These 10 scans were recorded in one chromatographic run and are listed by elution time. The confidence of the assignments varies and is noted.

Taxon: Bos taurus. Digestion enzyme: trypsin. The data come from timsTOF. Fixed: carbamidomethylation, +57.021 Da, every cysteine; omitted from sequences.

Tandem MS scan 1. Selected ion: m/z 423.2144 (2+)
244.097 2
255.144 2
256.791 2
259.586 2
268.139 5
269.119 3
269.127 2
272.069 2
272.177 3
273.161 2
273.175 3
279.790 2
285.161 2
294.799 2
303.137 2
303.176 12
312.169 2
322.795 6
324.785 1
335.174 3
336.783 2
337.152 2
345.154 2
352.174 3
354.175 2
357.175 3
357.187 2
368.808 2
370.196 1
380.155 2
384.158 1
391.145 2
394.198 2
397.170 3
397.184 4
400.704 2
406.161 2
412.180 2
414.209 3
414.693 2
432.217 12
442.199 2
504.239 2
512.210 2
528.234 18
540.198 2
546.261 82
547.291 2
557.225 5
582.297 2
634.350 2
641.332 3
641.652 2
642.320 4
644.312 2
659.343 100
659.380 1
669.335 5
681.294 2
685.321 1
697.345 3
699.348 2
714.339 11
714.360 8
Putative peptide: WGLGAGER
Confidence: likely, 65%
Fragment assignments:
244.097 2 unassigned
255.144 2 unassigned
256.791 2 unassigned
259.586 2 unassigned
268.139 5 unassigned
269.119 3 unassigned
269.127 2 unassigned
272.069 2 unassigned
272.177 3 unassigned
273.161 2 unassigned
273.175 3 unassigned
279.790 2 unassigned
285.161 2 unassigned
294.799 2 unassigned
303.137 2 unassigned
303.176 12 unassigned
312.169 2 unassigned
322.795 6 unassigned
324.785 1 unassigned
335.174 3 unassigned
336.783 2 unassigned
337.152 2 unassigned
345.154 2 unassigned
352.174 3 unassigned
354.175 2 unassigned
357.175 3 unassigned
357.187 2 b3
368.808 2 unassigned
370.196 1 unassigned
380.155 2 unassigned
384.158 1 unassigned
391.145 2 unassigned
394.198 2 unassigned
397.170 3 unassigned
397.184 4 unassigned
400.704 2 unassigned
406.161 2 unassigned
412.180 2 unassigned
414.209 3 b4
414.693 2 unassigned
432.217 12 y4
442.199 2 unassigned
504.239 2 unassigned
512.210 2 unassigned
528.234 18 unassigned
540.198 2 unassigned
546.261 82 unassigned
547.291 2 unassigned
557.225 5 unassigned
582.297 2 unassigned
634.350 2 unassigned
641.332 3 y7-18
641.652 2 unassigned
642.320 4 y7-17
644.312 2 unassigned
659.343 100 y7
659.380 1 unassigned
669.335 5 unassigned
681.294 2 unassigned
685.321 1 unassigned
697.345 3 unassigned
699.348 2 unassigned
714.339 11 unassigned
714.360 8 unassigned

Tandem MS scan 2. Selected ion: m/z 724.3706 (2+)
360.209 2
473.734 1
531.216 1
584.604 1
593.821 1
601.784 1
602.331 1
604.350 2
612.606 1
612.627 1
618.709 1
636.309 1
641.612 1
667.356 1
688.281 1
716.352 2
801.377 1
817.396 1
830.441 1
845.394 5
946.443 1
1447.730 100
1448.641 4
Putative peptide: DEERTTITQQVK
Confidence: very likely, 90%
Fragment assignments:
360.209 2 unassigned
473.734 1 unassigned
531.216 1 unassigned
584.604 1 unassigned
593.821 1 y10-17(2+)
601.784 1 b10(2+)
602.331 1 y10(2+)
604.350 2 unassigned
612.606 1 unassigned
612.627 1 unassigned
618.709 1 unassigned
636.309 1 unassigned
641.612 1 unassigned
667.356 1 unassigned
688.281 1 unassigned
716.352 2 unassigned
801.377 1 unassigned
817.396 1 a7
830.441 1 unassigned
845.394 5 b7
946.443 1 b8
1447.730 100 prec
1448.641 4 unassigned

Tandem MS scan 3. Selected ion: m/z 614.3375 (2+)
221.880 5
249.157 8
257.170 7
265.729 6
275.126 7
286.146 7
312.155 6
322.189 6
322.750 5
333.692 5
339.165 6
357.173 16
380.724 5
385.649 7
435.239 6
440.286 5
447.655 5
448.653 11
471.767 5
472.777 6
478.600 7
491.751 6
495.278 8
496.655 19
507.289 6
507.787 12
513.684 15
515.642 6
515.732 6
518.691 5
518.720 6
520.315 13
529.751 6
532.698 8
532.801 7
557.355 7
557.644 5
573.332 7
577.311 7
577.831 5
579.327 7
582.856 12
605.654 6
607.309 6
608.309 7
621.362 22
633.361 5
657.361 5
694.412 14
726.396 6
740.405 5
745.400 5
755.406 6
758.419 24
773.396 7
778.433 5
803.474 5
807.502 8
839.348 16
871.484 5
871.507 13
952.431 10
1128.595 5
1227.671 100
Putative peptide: VDAALHTM(ox)LLK
Confidence: near certain, 99%
Fragment assignments:
221.880 5 unassigned
249.157 8 unassigned
257.170 7 unassigned
265.729 6 unassigned
275.126 7 unassigned
286.146 7 unassigned
312.155 6 unassigned
322.189 6 unassigned
322.750 5 unassigned
333.692 5 unassigned
339.165 6 b4-18
357.173 16 b4
380.724 5 unassigned
385.649 7 unassigned
435.239 6 unassigned
440.286 5 unassigned
447.655 5 unassigned
448.653 11 unassigned
471.767 5 y8(2+)
472.777 6 unassigned
478.600 7 unassigned
491.751 6 unassigned
495.278 8 unassigned
496.655 19 unassigned
507.289 6 y9(2+)
507.787 12 unassigned
513.684 15 unassigned
515.642 6 unassigned
515.732 6 unassigned
518.691 5 unassigned
518.720 6 unassigned
520.315 13 y4
529.751 6 unassigned
532.698 8 unassigned
532.801 7 unassigned
557.355 7 unassigned
557.644 5 unassigned
573.332 7 unassigned
577.311 7 unassigned
577.831 5 unassigned
579.327 7 unassigned
582.856 12 unassigned
605.654 6 unassigned
607.309 6 b6
608.309 7 unassigned
621.362 22 y5
633.361 5 unassigned
657.361 5 unassigned
694.412 14 unassigned
726.396 6 unassigned
740.405 5 y6-18
745.400 5 unassigned
755.406 6 unassigned
758.419 24 y6
773.396 7 unassigned
778.433 5 unassigned
803.474 5 unassigned
807.502 8 y7-64
839.348 16 unassigned
871.484 5 unassigned
871.507 13 y7
952.431 10 unassigned
1128.595 5 y10
1227.671 100 prec

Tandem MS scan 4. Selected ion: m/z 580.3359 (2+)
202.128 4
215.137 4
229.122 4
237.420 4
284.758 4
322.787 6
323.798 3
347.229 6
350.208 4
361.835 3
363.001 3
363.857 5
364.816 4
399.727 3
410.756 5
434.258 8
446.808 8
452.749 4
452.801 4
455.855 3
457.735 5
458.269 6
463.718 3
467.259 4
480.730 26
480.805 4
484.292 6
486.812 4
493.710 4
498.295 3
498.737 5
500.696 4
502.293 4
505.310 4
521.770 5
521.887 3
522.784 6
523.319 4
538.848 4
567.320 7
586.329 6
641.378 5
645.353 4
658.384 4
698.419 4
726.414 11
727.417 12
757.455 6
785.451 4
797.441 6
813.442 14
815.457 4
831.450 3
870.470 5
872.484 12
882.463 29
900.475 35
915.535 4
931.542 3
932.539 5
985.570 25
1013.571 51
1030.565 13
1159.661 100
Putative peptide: DIVRLESSIK
Confidence: near certain, 99%
Fragment assignments:
202.128 4 unassigned
215.137 4 unassigned
229.122 4 b2
237.420 4 unassigned
284.758 4 unassigned
322.787 6 unassigned
323.798 3 unassigned
347.229 6 y3
350.208 4 unassigned
361.835 3 unassigned
363.001 3 unassigned
363.857 5 unassigned
364.816 4 unassigned
399.727 3 unassigned
410.756 5 unassigned
434.258 8 y4
446.808 8 unassigned
452.749 4 unassigned
452.801 4 unassigned
455.855 3 unassigned
457.735 5 unassigned
458.269 6 unassigned
463.718 3 unassigned
467.259 4 b4-17
480.730 26 unassigned
480.805 4 unassigned
484.292 6 b4
486.812 4 unassigned
493.710 4 unassigned
498.295 3 unassigned
498.737 5 unassigned
500.696 4 unassigned
502.293 4 unassigned
505.310 4 unassigned
521.770 5 unassigned
521.887 3 unassigned
522.784 6 unassigned
523.319 4 unassigned
538.848 4 unassigned
567.320 7 unassigned
586.329 6 unassigned
641.378 5 unassigned
645.353 4 unassigned
658.384 4 y6-18
698.419 4 a6
726.414 11 b6
727.417 12 unassigned
757.455 6 unassigned
785.451 4 a7
797.441 6 unassigned
813.442 14 b7
815.457 4 y7-17
831.450 3 unassigned
870.470 5 unassigned
872.484 12 a8
882.463 29 b8-18
900.475 35 b8
915.535 4 unassigned
931.542 3 y8
932.539 5 unassigned
985.570 25 a9
1013.571 51 b9
1030.565 13 unassigned
1159.661 100 prec

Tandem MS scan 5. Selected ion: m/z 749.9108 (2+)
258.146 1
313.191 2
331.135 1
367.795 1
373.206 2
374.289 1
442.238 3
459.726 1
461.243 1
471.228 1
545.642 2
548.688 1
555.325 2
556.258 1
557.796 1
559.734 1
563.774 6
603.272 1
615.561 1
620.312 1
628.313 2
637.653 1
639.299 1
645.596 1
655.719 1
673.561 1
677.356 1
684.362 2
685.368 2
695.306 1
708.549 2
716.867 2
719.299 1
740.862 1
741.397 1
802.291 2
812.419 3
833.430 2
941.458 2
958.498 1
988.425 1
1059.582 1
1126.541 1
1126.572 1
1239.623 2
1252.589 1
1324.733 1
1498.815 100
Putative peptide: RVADLEQENALLK
Confidence: very likely, 90%
Fragment assignments:
258.146 1 unassigned
313.191 2 unassigned
331.135 1 unassigned
367.795 1 unassigned
373.206 2 unassigned
374.289 1 unassigned
442.238 3 b4
459.726 1 unassigned
461.243 1 unassigned
471.228 1 unassigned
545.642 2 unassigned
548.688 1 unassigned
555.325 2 b5
556.258 1 unassigned
557.796 1 unassigned
559.734 1 unassigned
563.774 6 b10(2+)
603.272 1 unassigned
615.561 1 unassigned
620.312 1 b11(2+)
628.313 2 unassigned
637.653 1 unassigned
639.299 1 unassigned
645.596 1 unassigned
655.719 1 unassigned
673.561 1 unassigned
677.356 1 unassigned
684.362 2 b6
685.368 2 unassigned
695.306 1 unassigned
708.549 2 unassigned
716.867 2 unassigned
719.299 1 unassigned
740.862 1 unassigned
741.397 1 prec-17(2+)
802.291 2 unassigned
812.419 3 b7
833.430 2 unassigned
941.458 2 b8
958.498 1 unassigned
988.425 1 unassigned
1059.582 1 unassigned
1126.541 1 b10
1126.572 1 unassigned
1239.623 2 b11
1252.589 1 unassigned
1324.733 1 unassigned
1498.815 100 prec

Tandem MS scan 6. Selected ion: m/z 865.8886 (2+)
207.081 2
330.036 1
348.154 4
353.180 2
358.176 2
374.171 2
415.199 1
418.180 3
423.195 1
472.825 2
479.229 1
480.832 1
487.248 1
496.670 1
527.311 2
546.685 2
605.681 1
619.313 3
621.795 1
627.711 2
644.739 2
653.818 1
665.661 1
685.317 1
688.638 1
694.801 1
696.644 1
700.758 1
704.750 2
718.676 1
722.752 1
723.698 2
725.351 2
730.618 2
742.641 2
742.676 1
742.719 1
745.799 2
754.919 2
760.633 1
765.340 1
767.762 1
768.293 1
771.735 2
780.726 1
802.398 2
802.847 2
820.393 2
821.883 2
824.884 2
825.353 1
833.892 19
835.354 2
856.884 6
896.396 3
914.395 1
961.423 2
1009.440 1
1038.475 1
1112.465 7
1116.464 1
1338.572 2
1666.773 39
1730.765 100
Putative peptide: M(ox)SLSALSEMARDEM(ox)K
Confidence: likely, 75%
Not ruled out: M(ox)SLSALSEM(ox)ARDEMK, long shot, 10%
Too few site-determining ions to place the modification firmly.
Fragment assignments for the first candidate:
207.081 2 a2
330.036 1 unassigned
348.154 4 b3
353.180 2 unassigned
358.176 2 unassigned
374.171 2 unassigned
415.199 1 unassigned
418.180 3 unassigned
423.195 1 y3
472.825 2 unassigned
479.229 1 unassigned
480.832 1 unassigned
487.248 1 unassigned
496.670 1 unassigned
527.311 2 unassigned
546.685 2 unassigned
605.681 1 unassigned
619.313 3 b6
621.795 1 unassigned
627.711 2 unassigned
644.739 2 unassigned
653.818 1 unassigned
665.661 1 unassigned
685.317 1 unassigned
688.638 1 unassigned
694.801 1 unassigned
696.644 1 unassigned
700.758 1 unassigned
704.750 2 unassigned
718.676 1 unassigned
722.752 1 unassigned
723.698 2 unassigned
725.351 2 unassigned
730.618 2 unassigned
742.641 2 unassigned
742.676 1 unassigned
742.719 1 unassigned
745.799 2 unassigned
754.919 2 unassigned
760.633 1 unassigned
765.340 1 unassigned
767.762 1 unassigned
768.293 1 unassigned
771.735 2 unassigned
780.726 1 unassigned
802.398 2 unassigned
802.847 2 unassigned
820.393 2 unassigned
821.883 2 unassigned
824.884 2 unassigned
825.353 1 unassigned
833.892 19 prec-64(2+)
835.354 2 unassigned
856.884 6 prec-18(2+)
896.396 3 y7
914.395 1 unassigned
961.423 2 unassigned
1009.440 1 unassigned
1038.475 1 unassigned
1112.465 7 y9
1116.464 1 unassigned
1338.572 2 unassigned
1666.773 39 unassigned
1730.765 100 prec

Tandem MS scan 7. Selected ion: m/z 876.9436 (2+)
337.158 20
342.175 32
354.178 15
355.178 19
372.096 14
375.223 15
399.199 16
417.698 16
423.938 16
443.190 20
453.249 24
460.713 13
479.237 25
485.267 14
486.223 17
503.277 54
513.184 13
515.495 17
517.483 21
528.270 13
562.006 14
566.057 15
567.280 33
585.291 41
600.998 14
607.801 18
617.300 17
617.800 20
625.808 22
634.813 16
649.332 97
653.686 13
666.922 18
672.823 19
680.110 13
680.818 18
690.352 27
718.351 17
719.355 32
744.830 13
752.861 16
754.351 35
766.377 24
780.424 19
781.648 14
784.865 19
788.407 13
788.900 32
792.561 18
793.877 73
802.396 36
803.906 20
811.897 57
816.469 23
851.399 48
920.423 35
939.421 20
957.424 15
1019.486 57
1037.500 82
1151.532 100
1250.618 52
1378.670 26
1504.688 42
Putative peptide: HVQNGLDSSVNVQGSVL
Confidence: near certain, 99%
Fragment assignments:
337.158 20 unassigned
342.175 32 VQN internal
354.178 15 unassigned
355.178 19 unassigned
372.096 14 unassigned
375.223 15 y4
399.199 16 VQNG internal
417.698 16 b8-17(2+)
423.938 16 unassigned
443.190 20 unassigned
453.249 24 unassigned
460.713 13 b9-18(2+)
479.237 25 b4
485.267 14 y5-18
486.223 17 unassigned
503.277 54 y5
513.184 13 unassigned
515.495 17 unassigned
517.483 21 unassigned
528.270 13 unassigned
562.006 14 unassigned
566.057 15 unassigned
567.280 33 b11-18(2+)
585.291 41 unassigned
600.998 14 unassigned
607.801 18 unassigned
617.300 17 b12-17(2+)
617.800 20 b12-17(2+) M+1
625.808 22 b12(2+)
634.813 16 unassigned
649.332 97 b6
653.686 13 unassigned
666.922 18 unassigned
672.823 19 unassigned
680.110 13 unassigned
680.818 18 unassigned
690.352 27 unassigned
718.351 17 b14(2+)
719.355 32 unassigned
744.830 13 unassigned
752.861 16 b15-18(2+)
754.351 35 unassigned
766.377 24 unassigned
780.424 19 unassigned
781.648 14 unassigned
784.865 19 unassigned
788.407 13 unassigned
788.900 32 unassigned
792.561 18 unassigned
793.877 73 unassigned
802.396 36 b16-18(2+)
803.906 20 unassigned
811.897 57 unassigned
816.469 23 unassigned
851.399 48 b8
920.423 35 b9-18
939.421 20 unassigned
957.424 15 unassigned
1019.486 57 b10-18
1037.500 82 b10
1151.532 100 b11
1250.618 52 b12
1378.670 26 b13
1504.688 42 b15-18

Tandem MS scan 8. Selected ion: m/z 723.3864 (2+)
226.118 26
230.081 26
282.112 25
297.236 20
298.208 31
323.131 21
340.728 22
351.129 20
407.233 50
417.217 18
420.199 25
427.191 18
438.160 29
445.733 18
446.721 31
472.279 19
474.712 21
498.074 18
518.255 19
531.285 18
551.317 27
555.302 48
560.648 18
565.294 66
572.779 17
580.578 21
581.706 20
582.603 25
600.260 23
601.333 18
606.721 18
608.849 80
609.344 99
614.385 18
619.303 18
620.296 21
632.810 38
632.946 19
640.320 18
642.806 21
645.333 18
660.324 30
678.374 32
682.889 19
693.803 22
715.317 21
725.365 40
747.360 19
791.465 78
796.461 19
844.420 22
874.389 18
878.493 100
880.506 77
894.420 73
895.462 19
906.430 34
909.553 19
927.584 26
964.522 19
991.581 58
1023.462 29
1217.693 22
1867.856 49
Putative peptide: NDPQLSLISAM(ox)IK
Confidence: near certain, 99%
Fragment assignments:
226.118 26 unassigned
230.081 26 b2
282.112 25 unassigned
297.236 20 unassigned
298.208 31 unassigned
323.131 21 unassigned
340.728 22 unassigned
351.129 20 unassigned
407.233 50 y3
417.217 18 unassigned
420.199 25 unassigned
427.191 18 unassigned
438.160 29 b4-17
445.733 18 unassigned
446.721 31 unassigned
472.279 19 unassigned
474.712 21 unassigned
498.074 18 unassigned
518.255 19 unassigned
531.285 18 unassigned
551.317 27 y10-18(2+)
555.302 48 unassigned
560.648 18 unassigned
565.294 66 y5
572.779 17 unassigned
580.578 21 unassigned
581.706 20 unassigned
582.603 25 unassigned
600.260 23 unassigned
601.333 18 unassigned
606.721 18 unassigned
608.849 80 y11(2+)
609.344 99 unassigned
614.385 18 y6-64
619.303 18 unassigned
620.296 21 unassigned
632.810 38 unassigned
632.946 19 unassigned
640.320 18 unassigned
642.806 21 unassigned
645.333 18 unassigned
660.324 30 unassigned
678.374 32 y6
682.889 19 unassigned
693.803 22 unassigned
715.317 21 unassigned
725.365 40 unassigned
747.360 19 unassigned
791.465 78 y7
796.461 19 unassigned
844.420 22 unassigned
874.389 18 unassigned
878.493 100 y8
880.506 77 unassigned
894.420 73 unassigned
895.462 19 unassigned
906.430 34 unassigned
909.553 19 unassigned
927.584 26 y9-64
964.522 19 unassigned
991.581 58 y9
1023.462 29 unassigned
1217.693 22 unassigned
1867.856 49 unassigned

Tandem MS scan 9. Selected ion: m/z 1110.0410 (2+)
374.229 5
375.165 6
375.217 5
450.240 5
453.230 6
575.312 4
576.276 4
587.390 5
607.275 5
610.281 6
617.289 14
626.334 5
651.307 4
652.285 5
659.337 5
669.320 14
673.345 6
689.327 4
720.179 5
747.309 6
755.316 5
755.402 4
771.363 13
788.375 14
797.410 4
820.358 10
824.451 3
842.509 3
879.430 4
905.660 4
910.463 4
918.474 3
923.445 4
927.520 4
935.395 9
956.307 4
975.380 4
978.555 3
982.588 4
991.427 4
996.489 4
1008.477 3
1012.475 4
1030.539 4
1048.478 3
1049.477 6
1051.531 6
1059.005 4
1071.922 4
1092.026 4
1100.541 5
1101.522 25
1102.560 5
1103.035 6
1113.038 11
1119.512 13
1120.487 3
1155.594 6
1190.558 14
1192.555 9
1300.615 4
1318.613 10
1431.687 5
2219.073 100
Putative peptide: NLEASTATLQAALDSCQAQAR
Confidence: very likely, 90%
Fragment assignments:
374.229 5 unassigned
375.165 6 unassigned
375.217 5 unassigned
450.240 5 unassigned
453.230 6 unassigned
575.312 4 unassigned
576.276 4 unassigned
587.390 5 unassigned
607.275 5 unassigned
610.281 6 unassigned
617.289 14 unassigned
626.334 5 unassigned
651.307 4 y12-17(2+)
652.285 5 unassigned
659.337 5 unassigned
669.320 14 b7-18
673.345 6 unassigned
689.327 4 unassigned
720.179 5 unassigned
747.309 6 unassigned
755.316 5 unassigned
755.402 4 unassigned
771.363 13 b8-17
788.375 14 b8
797.410 4 unassigned
820.358 10 y7
824.451 3 unassigned
842.509 3 unassigned
879.430 4 unassigned
905.660 4 unassigned
910.463 4 unassigned
918.474 3 unassigned
923.445 4 y18-17(2+)
927.520 4 unassigned
935.395 9 y8
956.307 4 unassigned
975.380 4 unassigned
978.555 3 unassigned
982.588 4 unassigned
991.427 4 unassigned
996.489 4 y19(2+)
1008.477 3 unassigned
1012.475 4 b10-17
1030.539 4 unassigned
1048.478 3 y9
1049.477 6 unassigned
1051.531 6 unassigned
1059.005 4 unassigned
1071.922 4 unassigned
1092.026 4 unassigned
1100.541 5 b11
1101.522 25 prec-17(2+)
1102.560 5 unassigned
1103.035 6 unassigned
1113.038 11 unassigned
1119.512 13 y10
1120.487 3 unassigned
1155.594 6 unassigned
1190.558 14 y11
1192.555 9 unassigned
1300.615 4 y12-18
1318.613 10 y12
1431.687 5 y13
2219.073 100 prec

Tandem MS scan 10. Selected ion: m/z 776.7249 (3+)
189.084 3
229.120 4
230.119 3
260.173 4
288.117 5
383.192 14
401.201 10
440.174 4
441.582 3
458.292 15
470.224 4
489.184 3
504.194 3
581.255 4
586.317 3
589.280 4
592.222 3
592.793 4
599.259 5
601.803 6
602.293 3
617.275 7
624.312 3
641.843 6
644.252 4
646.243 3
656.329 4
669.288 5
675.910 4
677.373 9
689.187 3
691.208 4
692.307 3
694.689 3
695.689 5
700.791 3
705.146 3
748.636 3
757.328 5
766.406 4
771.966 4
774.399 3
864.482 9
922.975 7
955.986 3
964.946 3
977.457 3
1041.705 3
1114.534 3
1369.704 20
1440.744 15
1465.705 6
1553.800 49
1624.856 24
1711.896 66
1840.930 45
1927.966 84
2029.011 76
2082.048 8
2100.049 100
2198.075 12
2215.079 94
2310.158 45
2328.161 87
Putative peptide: IDATSESALASRFDVSGYPTIK
Confidence: near certain, 99%
Fragment assignments:
189.084 3 TS internal
229.120 4 b2
230.119 3 unassigned
260.173 4 unassigned
288.117 5 DAT internal
383.192 14 b4-18
401.201 10 b4
440.174 4 unassigned
441.582 3 unassigned
458.292 15 y4
470.224 4 b5-18
489.184 3 unassigned
504.194 3 unassigned
581.255 4 unassigned
586.317 3 unassigned
589.280 4 a6
592.222 3 unassigned
592.793 4 b12-18(2+)
599.259 5 b6-18
601.803 6 b12(2+)
602.293 3 unassigned
617.275 7 b6
624.312 3 unassigned
641.843 6 y11(2+)
644.252 4 unassigned
646.243 3 unassigned
656.329 4 unassigned
669.288 5 unassigned
675.910 4 unassigned
677.373 9 unassigned
689.187 3 unassigned
691.208 4 unassigned
692.307 3 unassigned
694.689 3 unassigned
695.689 5 unassigned
700.791 3 unassigned
705.146 3 unassigned
748.636 3 unassigned
757.328 5 b8-18
766.406 4 unassigned
771.966 4 unassigned
774.399 3 unassigned
864.482 9 y8
922.975 7 unassigned
955.986 3 unassigned
964.946 3 unassigned
977.457 3 unassigned
1041.705 3 unassigned
1114.534 3 unassigned
1369.704 20 y12
1440.744 15 y13
1465.705 6 unassigned
1553.800 49 unassigned
1624.856 24 y15
1711.896 66 y16
1840.930 45 y17
1927.966 84 y18
2029.011 76 y19
2082.048 8 y20-18
2100.049 100 y20
2198.075 12 unassigned
2215.079 94 y21
2310.158 45 unassigned
2328.161 87 prec